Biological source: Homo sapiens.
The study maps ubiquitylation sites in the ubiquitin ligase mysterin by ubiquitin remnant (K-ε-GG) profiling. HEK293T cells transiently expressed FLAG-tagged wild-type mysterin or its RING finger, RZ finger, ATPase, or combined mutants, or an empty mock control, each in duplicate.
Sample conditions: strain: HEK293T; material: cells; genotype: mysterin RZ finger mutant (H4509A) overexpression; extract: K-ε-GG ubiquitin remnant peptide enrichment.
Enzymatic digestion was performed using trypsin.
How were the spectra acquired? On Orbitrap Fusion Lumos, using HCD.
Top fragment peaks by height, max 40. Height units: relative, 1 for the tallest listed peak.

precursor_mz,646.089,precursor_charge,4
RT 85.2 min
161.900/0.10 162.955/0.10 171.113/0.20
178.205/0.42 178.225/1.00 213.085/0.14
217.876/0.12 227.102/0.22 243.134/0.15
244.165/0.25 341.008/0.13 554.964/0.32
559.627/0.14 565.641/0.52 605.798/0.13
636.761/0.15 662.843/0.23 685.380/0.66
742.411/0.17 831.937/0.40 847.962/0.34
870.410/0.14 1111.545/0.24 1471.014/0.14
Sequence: ELISFLSEPEILVK[+114.0429]ENNMHPK
Reliability: 90%
Mods: a diglycine remnant of ubiquitin on K14; Elemental formula: C115H185N29O36S; Calculated mass: 2580.3258 Da; Matched intensity: 39%; Backbone bonds with an ion: 5 of 20; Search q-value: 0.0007; From protein: RAB7A-interacting MON1-CCZ1 complex subunit 1 (RIMOC1, A6NDU8); Protein positions: 98-118; Stretches of unproven order: E1-L2, I3-E8, P9-L12, K14-H19, P20-K21
Annotated peaks: 244.165: y2, 1111.545: y8, 605.798: y9²⁺, 831.937: y13²⁺, 554.964: y13³⁺, 243.134: b2, 685.380: b6-H2O, 847.962: b14-H2O²⁺